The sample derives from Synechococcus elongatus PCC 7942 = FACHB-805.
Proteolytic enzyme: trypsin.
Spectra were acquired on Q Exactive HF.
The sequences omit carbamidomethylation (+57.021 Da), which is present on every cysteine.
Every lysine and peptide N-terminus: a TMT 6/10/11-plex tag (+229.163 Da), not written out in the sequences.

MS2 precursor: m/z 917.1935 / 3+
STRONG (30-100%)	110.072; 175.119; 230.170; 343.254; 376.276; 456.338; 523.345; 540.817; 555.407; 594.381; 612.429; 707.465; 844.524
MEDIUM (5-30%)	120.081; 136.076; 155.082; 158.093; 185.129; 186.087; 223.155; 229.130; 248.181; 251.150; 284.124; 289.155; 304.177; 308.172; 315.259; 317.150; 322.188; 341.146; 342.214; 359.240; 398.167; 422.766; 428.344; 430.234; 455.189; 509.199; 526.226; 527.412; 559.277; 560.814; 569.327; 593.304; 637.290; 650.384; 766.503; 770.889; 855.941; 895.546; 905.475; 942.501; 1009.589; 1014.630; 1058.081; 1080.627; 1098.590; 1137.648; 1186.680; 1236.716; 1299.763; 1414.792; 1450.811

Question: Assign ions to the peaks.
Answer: 110.072: imm H, 120.081: imm F, 155.082: internal-GP, 158.093: internal-NA-CO, 185.129: internal-LA, 186.087: internal-NA, 223.155: internal-LH-CO, 230.170: intact tag, 251.150: internal-LH, 284.124: internal-PGE, 308.172: internal-GLH, 315.259: a1, 322.188: internal-HLA, 341.146: internal-GPGE, 343.254: b1, 376.276: y1, 398.167: internal-PGEN, 422.766: y5(2+), 428.344: a2, 456.338: b2, 523.345: y2, 526.226: internal-PGENAG, 527.412: a3, 555.407: b3, 594.381: y3, 612.429: b4, 650.384: y10(2+), 707.465: y4, 766.503: b6, 844.524: y5, 895.546: b7, 1009.589: b8, 1014.630: y7, 1080.627: b9, 1137.648: b10, 1186.680: y9, 1236.716: b11, 1299.763: y10, 1414.792: y11, 1450.811: b13

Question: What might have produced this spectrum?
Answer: ILVGPGENAGVVDLGDGLHLAFK - 99%

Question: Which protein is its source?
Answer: Phosphoribosylformylglycinamidine synthase subunit PurL (purL, Q55041), residues 70 to 92.

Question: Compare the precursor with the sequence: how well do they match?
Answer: That is an error of +0.2 ppm, since the calculated m/z is 917.1933.

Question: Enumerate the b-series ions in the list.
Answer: b1, b2, b3, b4, b6, b7, b8, b9, b10, b11 and b13.

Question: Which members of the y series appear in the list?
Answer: y1, y2, y3, y4, y5, y7, y9, y10 and y11.